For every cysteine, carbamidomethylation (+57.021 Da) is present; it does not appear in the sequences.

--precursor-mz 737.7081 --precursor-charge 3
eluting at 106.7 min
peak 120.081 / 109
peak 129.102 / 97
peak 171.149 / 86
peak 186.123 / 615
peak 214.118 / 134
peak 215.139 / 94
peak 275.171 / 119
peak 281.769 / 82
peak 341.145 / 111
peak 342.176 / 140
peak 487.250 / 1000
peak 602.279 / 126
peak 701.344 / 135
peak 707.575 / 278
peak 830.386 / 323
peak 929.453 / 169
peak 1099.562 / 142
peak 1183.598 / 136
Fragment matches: 487.250 [y4] | 186.123 [a2] | 830.386 [y7] | 929.453 [y8] | 1099.562 [y10] | 342.176 [b3] | 1183.598 [b11] | 701.344 [y6] | 214.118 [b2] | 602.279 [y5] | 275.171 [y2] | 341.145 [internal PDQ] | 129.102 [y1-H2O]
What it could be:
- NVQVDEDKALAVVEVDPDQK (99%)
Modified residues: none | Formula: C94H155N25O36 | Monoisotopic mass: 2210.1067 Da | Matched intensity: 83% | Bonds covered: 10 of 19 | Precursor neutral mass: 2210.102 Da | Order not shown by the fragments: N1-V2, V4-L10, P17-D18, Q19-K20

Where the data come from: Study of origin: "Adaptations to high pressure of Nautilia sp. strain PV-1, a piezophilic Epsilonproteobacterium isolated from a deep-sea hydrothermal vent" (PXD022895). The sample under study is from Nautilia sp. PV-1. Sample details: strain: PV-1; material: cells; genome: NZ_CP026530. Digestion: trypsin. Which instrument? Q Exactive HF.